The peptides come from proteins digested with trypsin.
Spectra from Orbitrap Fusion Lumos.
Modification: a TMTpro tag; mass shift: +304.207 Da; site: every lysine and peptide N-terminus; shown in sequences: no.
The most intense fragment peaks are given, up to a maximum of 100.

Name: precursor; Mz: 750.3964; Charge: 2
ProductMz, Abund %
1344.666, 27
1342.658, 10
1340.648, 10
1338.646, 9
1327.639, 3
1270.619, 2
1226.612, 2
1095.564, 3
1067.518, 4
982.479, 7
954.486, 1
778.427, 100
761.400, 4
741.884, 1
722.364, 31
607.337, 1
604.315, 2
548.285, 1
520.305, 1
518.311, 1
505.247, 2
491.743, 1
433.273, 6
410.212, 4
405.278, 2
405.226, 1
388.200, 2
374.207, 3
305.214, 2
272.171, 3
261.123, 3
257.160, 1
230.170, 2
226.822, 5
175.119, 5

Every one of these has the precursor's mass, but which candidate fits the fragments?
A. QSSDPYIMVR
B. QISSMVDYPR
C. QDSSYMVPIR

Selected: A, QSSDPYIMVR. Count of matched b and y ions: 12 for A, 4 for B and 5 for C.

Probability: 0.99
Fragment assignments: y_1+ 175.119, y_2-NH3+ 257.160, int(PY) 261.123, whole tag 305.214, int(PYI) 374.207, y_3-NH3+ 388.200, y_3+ 405.226, a_1+ 405.278, b_1+ 433.273, int(PYIM) 505.247, y_4+ 518.311, b_2+ 520.305, int(PYIMV) 604.315, b_3+ 607.337, b_4+ 722.364, precursor-NH3++ 741.884, y_6-NH3+ 761.400, y_6+ 778.427, a_6+ 954.486, b_6+ 982.479, y_9+ 1067.518, b_7+ 1095.564, b_8+ 1226.612